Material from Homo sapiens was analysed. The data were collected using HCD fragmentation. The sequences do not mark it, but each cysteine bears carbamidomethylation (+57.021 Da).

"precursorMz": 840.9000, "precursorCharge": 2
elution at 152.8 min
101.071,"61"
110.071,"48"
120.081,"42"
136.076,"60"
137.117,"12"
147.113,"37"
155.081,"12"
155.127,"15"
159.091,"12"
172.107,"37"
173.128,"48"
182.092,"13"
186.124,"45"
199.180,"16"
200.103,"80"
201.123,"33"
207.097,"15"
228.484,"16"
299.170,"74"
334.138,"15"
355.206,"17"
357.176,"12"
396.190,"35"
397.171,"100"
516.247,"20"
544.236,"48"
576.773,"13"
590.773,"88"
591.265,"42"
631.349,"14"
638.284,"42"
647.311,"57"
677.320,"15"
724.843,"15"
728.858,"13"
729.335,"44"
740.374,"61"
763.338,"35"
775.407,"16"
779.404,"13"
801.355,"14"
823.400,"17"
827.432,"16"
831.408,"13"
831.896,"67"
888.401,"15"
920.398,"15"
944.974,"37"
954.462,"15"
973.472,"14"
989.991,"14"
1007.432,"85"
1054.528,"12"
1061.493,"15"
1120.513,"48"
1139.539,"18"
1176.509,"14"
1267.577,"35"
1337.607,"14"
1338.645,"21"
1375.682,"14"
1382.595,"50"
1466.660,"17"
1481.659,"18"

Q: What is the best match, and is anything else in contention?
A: {"QAVDFLSNEGHIYST": "99%"}

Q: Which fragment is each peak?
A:
b4-NH3 397.171
b11-H2O^2 590.773
y9 1007.432
b2 200.103
b3 299.170
precursor-H2O^2 831.896
a1 101.071
Imm-Y 136.076
b12-H2O^2 647.311
y12 1382.595
y10 1120.513
Imm-H 110.071
b5-NH3 544.236
int(LS-CO) 173.128
b13-NH3^2 729.335
b11-NH3^2 591.265
Imm-F 120.081
a2 172.107
b4-H2O 396.190
y11 1267.577
int(LS) 201.123
y13 1481.659
y8 920.398
b10 1061.493
y2 207.097
y6 677.320
b2-H2O 182.092
b13-H2O^2 728.858

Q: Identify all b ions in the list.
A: b2, b3 and b10.

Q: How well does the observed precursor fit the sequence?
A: Since the calculated m/z is 840.8968, the error works out to +3.8 ppm.

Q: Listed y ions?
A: y2, y6, y8, y9, y10, y11, y12 and y13.

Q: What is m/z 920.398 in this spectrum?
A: mz=920.398; ion=y8; description=the last 8 residues (NEGHIYST), charge 1+